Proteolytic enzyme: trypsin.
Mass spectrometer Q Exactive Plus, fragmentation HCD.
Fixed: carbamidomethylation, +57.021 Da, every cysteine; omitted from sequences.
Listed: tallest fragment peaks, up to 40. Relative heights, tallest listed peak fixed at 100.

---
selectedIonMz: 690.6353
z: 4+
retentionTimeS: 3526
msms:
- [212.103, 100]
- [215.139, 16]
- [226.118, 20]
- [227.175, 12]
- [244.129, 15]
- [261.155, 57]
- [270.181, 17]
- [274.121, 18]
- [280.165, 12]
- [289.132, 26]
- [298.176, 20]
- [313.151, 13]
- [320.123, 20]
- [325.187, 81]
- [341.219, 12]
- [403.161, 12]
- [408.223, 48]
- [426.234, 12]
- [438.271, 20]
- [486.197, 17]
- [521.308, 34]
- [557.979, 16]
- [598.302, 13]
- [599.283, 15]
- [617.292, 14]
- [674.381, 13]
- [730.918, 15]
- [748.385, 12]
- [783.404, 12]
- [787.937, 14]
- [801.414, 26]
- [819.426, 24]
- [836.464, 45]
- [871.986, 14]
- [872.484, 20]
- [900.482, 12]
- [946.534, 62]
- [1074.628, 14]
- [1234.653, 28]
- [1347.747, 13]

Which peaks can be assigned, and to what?
261.155 [y2], 408.223 [y3], 521.308 [y4], 946.534 [y8], 1074.628 [y9], 1234.653 [y10], 1347.747 [y11], 674.381 [y11^2+], 730.918 [y12^2+], 787.937 [y13^2+], 836.464 [y14^2+], 557.979 [y14^3+], 871.986 [y15^2+], 320.123 [b3], 748.385 [b7], 819.426 [b8], 244.129 [y2-NH3], 403.161 [b4-H2O], 617.292 [b6-H2O], 801.414 [b8-H2O], 900.482 [b9-H2O], 212.103 [int PN], 215.139 [int TL], 227.175 [int LL], 270.181 [int AVV], 274.121 [int LC], 289.132 [int CK], 313.151 [int PNT], 325.187 [int PNL], 341.219 [int NLL], 426.234 [int PNTI], 438.271 [int PNLL], 598.302 [int PNLLC], 872.484 [y15^2+ isotope]

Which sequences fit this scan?
DGFTTLLAVVAPNLLCKPNTILFNK (firm, 99%)

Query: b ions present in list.
b3, b7 and b8.

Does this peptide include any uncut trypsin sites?
None present.

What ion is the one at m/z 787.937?
m/z 787.937, ion y13^2+, the last 13 residues (NLLCKPNTILFNK), charge 2+.

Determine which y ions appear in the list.
y2, y3, y4, y8, y9, y10, y11, y12, y13, y14 and y15.